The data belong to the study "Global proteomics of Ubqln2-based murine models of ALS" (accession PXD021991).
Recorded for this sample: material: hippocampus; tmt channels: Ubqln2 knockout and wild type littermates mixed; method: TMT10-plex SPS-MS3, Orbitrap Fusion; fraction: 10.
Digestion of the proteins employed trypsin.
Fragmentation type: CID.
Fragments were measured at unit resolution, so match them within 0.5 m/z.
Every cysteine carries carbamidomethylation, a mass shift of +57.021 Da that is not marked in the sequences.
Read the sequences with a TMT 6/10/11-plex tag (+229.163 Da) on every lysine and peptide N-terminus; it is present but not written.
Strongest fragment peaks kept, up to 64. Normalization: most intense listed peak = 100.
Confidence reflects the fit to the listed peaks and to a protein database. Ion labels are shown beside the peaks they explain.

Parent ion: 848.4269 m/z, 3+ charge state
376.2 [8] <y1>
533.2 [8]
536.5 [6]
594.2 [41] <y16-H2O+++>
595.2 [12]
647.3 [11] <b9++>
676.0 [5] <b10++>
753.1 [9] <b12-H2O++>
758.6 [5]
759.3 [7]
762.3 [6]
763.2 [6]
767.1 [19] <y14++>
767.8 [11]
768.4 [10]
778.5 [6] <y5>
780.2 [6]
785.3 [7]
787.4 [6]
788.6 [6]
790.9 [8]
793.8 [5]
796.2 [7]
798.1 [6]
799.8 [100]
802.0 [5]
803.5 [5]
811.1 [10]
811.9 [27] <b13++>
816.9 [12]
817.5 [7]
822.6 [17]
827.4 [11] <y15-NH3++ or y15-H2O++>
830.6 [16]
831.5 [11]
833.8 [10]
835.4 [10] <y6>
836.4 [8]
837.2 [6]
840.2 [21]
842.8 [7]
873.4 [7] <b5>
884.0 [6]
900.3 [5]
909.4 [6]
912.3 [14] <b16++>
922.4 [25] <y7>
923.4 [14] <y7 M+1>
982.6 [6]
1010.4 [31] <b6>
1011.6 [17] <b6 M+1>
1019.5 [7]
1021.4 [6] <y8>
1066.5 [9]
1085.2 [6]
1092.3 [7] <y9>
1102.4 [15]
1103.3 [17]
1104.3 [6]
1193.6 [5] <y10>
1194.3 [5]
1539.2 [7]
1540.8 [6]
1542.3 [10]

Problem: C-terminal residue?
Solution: That is lysine (K).

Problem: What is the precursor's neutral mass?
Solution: 2542.259 Da = 3 × (m/z − 1.00728).

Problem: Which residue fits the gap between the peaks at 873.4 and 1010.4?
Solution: The gap comes to 137.0. The residue that fits is histidine (H), residue mass 137.1.

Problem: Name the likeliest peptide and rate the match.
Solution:
  EVWTQHPGEGTAVSGGSEEK | 0.90